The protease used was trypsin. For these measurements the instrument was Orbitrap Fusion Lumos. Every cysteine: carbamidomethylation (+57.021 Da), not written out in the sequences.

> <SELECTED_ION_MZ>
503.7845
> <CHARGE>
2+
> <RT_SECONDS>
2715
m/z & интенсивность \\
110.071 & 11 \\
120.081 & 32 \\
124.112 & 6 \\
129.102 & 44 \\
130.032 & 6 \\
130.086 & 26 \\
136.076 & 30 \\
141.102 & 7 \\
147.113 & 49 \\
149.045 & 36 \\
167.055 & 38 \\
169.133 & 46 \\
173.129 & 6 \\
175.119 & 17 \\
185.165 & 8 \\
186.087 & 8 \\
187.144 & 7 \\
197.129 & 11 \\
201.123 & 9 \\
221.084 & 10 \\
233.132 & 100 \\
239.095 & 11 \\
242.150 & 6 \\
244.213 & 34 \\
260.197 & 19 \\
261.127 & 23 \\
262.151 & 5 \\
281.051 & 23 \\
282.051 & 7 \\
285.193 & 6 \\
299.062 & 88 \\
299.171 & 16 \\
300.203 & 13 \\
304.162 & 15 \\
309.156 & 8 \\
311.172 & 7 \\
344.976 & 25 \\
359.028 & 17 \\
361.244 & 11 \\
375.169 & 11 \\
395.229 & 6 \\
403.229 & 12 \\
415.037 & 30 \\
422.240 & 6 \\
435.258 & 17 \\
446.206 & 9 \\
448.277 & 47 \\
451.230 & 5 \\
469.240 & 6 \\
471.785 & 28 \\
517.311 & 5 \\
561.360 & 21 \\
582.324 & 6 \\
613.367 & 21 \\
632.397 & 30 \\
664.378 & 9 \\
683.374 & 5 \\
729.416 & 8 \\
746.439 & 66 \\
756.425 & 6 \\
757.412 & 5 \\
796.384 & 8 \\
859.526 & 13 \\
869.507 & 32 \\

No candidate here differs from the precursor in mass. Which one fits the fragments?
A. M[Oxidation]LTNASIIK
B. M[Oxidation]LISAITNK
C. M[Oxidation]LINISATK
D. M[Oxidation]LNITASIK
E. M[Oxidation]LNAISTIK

Answer: E
How many b and y ions does each candidate match? 5 for A, 4 for B, 4 for C, 7 for D and 11 for E.

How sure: 99%
Assigned peaks:
129.102: y1-H2O+
130.086: y1-NH3+
147.113: y1+
197.129: b2-CH4SO+
233.132: a2+
260.197: y2+
261.127: b2+
299.171: LNA internal
311.172: b3-CH4SO+
361.244: y3+
375.169: b3+
446.206: b4+
448.277: y4+
471.785: p-CH4SO++
561.360: y5+
582.324: b6-CH4SO+
632.397: y6+
683.374: b7-CH4SO+
729.416: y7-NH3+
746.439: y7+
859.526: y8+